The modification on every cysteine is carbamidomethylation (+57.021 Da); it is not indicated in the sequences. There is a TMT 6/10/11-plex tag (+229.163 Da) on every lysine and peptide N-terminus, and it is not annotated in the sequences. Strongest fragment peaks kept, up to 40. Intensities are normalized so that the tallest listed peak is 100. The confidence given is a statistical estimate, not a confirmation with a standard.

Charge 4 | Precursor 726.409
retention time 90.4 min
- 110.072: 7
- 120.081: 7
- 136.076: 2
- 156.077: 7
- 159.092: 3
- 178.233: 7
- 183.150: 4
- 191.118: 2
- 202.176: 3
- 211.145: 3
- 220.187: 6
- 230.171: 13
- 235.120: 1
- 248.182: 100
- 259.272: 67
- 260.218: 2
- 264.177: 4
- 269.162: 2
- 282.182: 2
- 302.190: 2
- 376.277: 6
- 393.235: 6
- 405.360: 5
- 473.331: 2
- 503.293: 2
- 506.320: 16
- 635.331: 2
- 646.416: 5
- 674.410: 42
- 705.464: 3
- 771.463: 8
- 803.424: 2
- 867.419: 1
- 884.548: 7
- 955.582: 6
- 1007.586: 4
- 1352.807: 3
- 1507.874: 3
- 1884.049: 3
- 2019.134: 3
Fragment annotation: 156.08 is y1 +H; 269.16 is y2 +L; 867.42 is y7; 393.24 is b1 +Y; 506.32 is b2 +I; 674.41 is b4 +PA; 771.46 is b5 +P; 884.55 is b6 +I; 955.58 is b7 +A; 635.33 is y5-CH4SO; 803.42 is y7-CH4SO; 1507.87 is y11-CH4SO; 1884.05 is y15-CH4SO; 646.42 is a4; 282.18 is internal IPA; 705.46 is internal PHLK; 110.07 is imm. H; 120.08 is imm. F; 136.08 is imm. Y; 159.09 is imm. W; 230.17 is whole tag
Proposed sequence: YIPAPIAFASAPHLKPAPM(ox)WLH
Estimated confidence: 80%
Other contenders: YIPAPIAFASAPHLKPAPMW(ox)LH 5%
Protein match: Uncharacterized protein YjqC (yjqC, O34423) | Protein positions: 248-269 | Measured neutral mass: 2901.607 Da

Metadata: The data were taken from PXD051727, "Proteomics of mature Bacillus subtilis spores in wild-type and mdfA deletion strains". Sample from Bacillus subtilis PY79. Sample conditions: strain: PY79; material: mature spores; extract: high pH reversed-phase peptide fraction; fraction: 8. Digest: trypsin. The peptides were measured on Orbitrap Fusion.